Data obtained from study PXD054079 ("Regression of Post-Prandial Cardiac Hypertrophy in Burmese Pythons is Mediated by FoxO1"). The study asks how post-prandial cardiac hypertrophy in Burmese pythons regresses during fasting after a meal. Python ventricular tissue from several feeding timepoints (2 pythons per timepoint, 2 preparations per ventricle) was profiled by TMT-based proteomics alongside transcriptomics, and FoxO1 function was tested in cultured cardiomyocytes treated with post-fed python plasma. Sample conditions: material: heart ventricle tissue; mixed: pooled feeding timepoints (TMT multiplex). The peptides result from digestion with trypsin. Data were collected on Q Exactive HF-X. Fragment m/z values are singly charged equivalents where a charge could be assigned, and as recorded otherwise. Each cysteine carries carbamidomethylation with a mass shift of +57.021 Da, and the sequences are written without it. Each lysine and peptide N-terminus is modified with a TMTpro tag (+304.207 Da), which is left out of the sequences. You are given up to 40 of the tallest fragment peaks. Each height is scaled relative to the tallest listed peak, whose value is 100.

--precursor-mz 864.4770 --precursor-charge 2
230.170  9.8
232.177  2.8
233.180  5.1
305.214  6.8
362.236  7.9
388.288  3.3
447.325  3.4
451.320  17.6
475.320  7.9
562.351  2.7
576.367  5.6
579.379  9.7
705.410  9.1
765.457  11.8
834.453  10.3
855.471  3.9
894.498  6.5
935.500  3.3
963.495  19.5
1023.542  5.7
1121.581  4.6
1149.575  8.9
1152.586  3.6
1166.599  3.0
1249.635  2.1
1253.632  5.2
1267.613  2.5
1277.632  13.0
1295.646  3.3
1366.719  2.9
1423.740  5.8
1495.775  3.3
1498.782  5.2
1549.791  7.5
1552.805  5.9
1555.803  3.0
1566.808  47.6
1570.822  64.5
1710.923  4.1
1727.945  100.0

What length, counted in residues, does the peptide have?
The peptide has 9 residues.

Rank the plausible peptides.
GLTEQ(deam)EWQK (secure, 99%)

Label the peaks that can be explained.
cleaved tag 305.21; b1 362.24; a2 447.33; y1 451.32; b2 475.32; y2-NH3 562.35; b3 576.37; y2 579.38; b4 705.41; y3 765.46; b5 834.45; precursor-H2O++ 855.47; y4 894.50; a6 935.50; b6 963.50; y5 1023.54; a7 1121.58; b7 1149.58; y6 1152.59; a8 1249.64; y7 1253.63; b8 1277.63; y8 1366.72; precursor 1727.95

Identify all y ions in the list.
y1, y2, y3, y4, y5, y6, y7 and y8.

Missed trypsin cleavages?
It has none.

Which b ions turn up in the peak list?
b1, b2, b3, b4, b5, b6, b7 and b8.

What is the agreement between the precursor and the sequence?
With a calculated m/z of 864.4766, the error comes to +0.4 ppm.